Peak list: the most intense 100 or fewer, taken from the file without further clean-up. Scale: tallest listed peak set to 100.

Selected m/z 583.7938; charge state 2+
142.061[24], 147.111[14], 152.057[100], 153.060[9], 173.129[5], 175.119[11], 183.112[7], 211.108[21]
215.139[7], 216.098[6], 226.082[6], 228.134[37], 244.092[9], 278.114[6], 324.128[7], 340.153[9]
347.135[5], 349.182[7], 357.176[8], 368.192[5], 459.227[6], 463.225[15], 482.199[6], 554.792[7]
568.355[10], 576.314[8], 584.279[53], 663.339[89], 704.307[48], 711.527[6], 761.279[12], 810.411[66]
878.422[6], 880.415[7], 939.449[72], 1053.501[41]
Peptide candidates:
#1 INEFSLNSSR | 99%
PTMs: none
Precursor mass error: +0.3 ppm
Share of listed intensity explained: 54%
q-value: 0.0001
From protein: LIN-24 (Twenty-four) Like (lntl-1, H2KYP1)
Protein positions: 291-300
Taxon: Caenorhabditis elegans
Neutral mass: 1165.573 Da
Order not shown by the fragments: none
Interpreted peaks: y_1 at 175.119, b_2-17 at 211.108, internal NE-28 at 216.098, internal NE-18 at 226.082, b_2 at 228.134, internal NE at 244.092, b_3-17 at 340.153, y_3 at 349.182, b_3 at 357.176, y_4 at 463.225, y_5 at 576.314, y_6 at 663.339, y_7 at 810.411, y_8 at 939.449, y_9 at 1053.501

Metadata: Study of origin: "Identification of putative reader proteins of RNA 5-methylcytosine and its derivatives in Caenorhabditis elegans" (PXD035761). Species sampled: Caenorhabditis elegans. The proteins were cleaved with trypsin. These spectra were measured on Q Exactive. The software merged each recognised isotope cluster into one peak at charge 1.